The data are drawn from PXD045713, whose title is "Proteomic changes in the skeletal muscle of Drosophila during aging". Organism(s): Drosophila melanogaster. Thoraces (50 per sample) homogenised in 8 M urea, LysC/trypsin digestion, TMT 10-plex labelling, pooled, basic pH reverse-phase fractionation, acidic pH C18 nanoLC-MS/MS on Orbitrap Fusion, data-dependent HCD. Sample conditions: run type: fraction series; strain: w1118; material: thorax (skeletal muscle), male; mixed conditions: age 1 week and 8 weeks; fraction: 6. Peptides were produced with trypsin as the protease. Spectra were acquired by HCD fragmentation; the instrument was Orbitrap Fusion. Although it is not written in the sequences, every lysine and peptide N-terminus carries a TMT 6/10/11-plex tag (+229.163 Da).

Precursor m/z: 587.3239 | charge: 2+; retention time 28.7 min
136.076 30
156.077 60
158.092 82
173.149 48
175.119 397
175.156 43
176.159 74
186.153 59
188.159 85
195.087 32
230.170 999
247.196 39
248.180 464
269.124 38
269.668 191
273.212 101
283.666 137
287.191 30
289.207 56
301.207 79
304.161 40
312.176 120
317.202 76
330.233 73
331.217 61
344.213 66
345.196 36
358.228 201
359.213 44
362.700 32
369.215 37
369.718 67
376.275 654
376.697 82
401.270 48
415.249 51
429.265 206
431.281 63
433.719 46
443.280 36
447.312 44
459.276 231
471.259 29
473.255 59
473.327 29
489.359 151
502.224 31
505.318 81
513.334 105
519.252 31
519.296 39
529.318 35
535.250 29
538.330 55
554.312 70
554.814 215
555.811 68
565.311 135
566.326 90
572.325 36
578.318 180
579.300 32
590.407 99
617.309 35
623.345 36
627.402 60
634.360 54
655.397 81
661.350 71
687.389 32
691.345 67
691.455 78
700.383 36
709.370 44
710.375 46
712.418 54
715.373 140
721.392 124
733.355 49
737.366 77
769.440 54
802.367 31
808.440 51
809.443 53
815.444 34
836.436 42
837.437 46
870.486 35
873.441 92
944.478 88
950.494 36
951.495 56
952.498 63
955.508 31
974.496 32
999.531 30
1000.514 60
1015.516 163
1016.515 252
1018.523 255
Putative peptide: AGTPVGGTER
How sure: very strong
Other possibilities: none in contention
Modified residues: only the fixed ones
Calculated monoisotopic mass: 1172.6352 Da
Precursor error: -1.7 ppm
Share of listed intensity explained: 32%
Measured neutral mass: 1172.633 Da
Stretches of unproven order: P4-V5
Ions assigned: y1-NH3 (158.092), y1 (175.119), intact tag (230.170), a1 (273.212), b1 (301.207), y2 (304.161), a2 (330.233), b2 (358.228), a3 (431.281), b3 (459.276), y5-NH3 (502.224), y5 (519.252), precursor-H2O++ (578.318), a5 (627.402), b5 (655.397), b6 (712.418), y7 (715.373), b7 (769.440), b8 (870.486), y9 (873.441), b9 (999.531)